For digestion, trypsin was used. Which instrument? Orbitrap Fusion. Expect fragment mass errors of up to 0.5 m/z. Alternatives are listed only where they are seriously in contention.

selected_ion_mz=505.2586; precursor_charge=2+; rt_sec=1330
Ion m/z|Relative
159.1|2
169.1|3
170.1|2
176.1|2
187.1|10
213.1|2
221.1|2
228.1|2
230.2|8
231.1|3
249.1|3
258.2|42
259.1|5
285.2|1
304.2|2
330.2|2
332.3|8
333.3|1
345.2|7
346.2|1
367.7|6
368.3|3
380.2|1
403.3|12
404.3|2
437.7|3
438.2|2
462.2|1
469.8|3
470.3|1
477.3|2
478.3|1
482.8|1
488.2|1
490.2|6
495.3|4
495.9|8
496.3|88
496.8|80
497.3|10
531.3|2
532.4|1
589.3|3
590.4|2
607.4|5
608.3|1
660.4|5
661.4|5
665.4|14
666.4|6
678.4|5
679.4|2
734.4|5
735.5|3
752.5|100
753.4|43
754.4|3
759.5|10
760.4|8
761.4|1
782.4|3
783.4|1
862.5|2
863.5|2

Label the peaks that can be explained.
- 230.2: a2
- 258.2: b2
- 332.3: y3
- 345.2: b3
- 403.3: y4
- 404.3: y4 M+1
- 469.8: y8++
- 490.2: b4-H2O
- 496.3: p-H2O++
- 589.3: b5-H2O
- 607.4: b5
- 608.3: b5 M+1
- 660.4: b6-H2O
- 665.4: y6
- 666.4: y6 M+1
- 678.4: b6
- 679.4: b6 M+1
- 734.4: y7-H2O
- 752.5: y7
- 753.4: y7 M+1

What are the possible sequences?
AWSYVANAK, 99%

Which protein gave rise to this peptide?
Extracellular solute-binding protein, family 5 (Blon_0922, B7GQE2, Bifidobacterium longum), residues 122 to 130.